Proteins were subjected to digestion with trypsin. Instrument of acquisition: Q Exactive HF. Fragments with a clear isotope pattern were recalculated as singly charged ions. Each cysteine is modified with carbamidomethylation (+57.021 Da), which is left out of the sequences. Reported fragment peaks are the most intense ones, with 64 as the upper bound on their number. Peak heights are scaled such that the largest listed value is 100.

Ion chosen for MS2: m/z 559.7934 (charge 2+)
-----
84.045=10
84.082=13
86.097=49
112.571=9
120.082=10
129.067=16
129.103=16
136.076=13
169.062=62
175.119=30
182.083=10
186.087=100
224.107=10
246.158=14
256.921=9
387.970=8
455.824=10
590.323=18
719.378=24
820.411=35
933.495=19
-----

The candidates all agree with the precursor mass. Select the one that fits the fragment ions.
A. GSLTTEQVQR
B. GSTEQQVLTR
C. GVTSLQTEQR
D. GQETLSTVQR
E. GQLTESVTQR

Option E.

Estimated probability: 0.99
Assigned peaks: {"E-H2O immonium": 84.045, "L/I immonium": 86.097, "b2-NH3": 169.062, "y1": 175.119, "b2": 186.087, "y5": 590.323, "y6": 719.378, "y7": 820.411, "y8": 933.495}